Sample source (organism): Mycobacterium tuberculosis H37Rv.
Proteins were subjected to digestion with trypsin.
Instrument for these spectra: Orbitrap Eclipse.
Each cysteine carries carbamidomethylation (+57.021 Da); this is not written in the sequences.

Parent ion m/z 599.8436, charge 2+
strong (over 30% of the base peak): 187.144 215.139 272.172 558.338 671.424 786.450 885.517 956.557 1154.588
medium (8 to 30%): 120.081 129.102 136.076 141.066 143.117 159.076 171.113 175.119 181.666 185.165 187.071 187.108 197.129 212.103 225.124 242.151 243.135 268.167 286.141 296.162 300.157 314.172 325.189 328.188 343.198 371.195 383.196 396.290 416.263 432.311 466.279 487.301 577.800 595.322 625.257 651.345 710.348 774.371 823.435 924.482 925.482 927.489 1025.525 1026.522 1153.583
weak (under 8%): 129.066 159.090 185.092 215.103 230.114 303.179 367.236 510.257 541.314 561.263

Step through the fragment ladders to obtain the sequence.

With m/z 599.8436 and charge 2+, the precursor has a neutral mass of 1197.673 Da.

y series, read from the C-terminus, beginning at water plus a proton (19.018):
y1 175.119: +156.101 = R
y2 303.179: +128.060 = Q
y3 416.263: +113.084 = L/I
y4 487.301: +71.038 = A
y5 558.338: +71.037 = A
y6 671.424: +113.086 = L/I
y7 786.450: +115.026 = D
y8 885.517: +99.067 = V
y9 956.557: +71.040 = A
Final y -> MH+: 242.12 = a gap (could be E + L/I, or K + N, in either order)

b series from the N-terminal end, starting value H+ (1.007):
b2 243.135: +242.128 = a gap (could be E + L/I, or K + N, in either order)
b3 314.172: +71.037 = A

Partial sequence: (242.128 Da)AVDLAALQR. L stands for leucine or isoleucine, which have the same mass.

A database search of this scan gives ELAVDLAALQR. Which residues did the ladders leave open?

242.128 = EL (calculated 242.127)
The whole peptide comes to 1197.672 Da, against 1197.673 measured.

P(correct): 99%
What each peak is: 175.119 is y1 +R, 303.179 is y2 +Q, 416.263 is y3 +L, 487.301 is y4 +A, 558.338 is y5 +A, 671.424 is y6 +L, 786.450 is y7 +D, 885.517 is y8 +V, 956.557 is y9 +A, 243.135 is b2 +EL, 314.172 is b3 +A, 541.314 is y5-NH3, 225.124 is b2-H2O, 296.162 is b3-H2O, 510.257 is b5-H2O, 215.139 is a2, 143.117 is int AV-CO, 171.113 is int AV, 187.108 is int VD-CO, 215.103 is int VD, 242.151 is int LQ, 286.141 is int AVD, 328.188 is int VDL, 371.195 is int DLAA
Likely also present: GELQTIGATTLDEYRK (3+, m/z 598.98): 187.071 is b2, 300.157 is b3, 466.279 is y3, 595.322 is y4, 710.348 is y5, 823.435 is y6, 924.482 is y7, 1025.525 is y8, 1153.583 is y10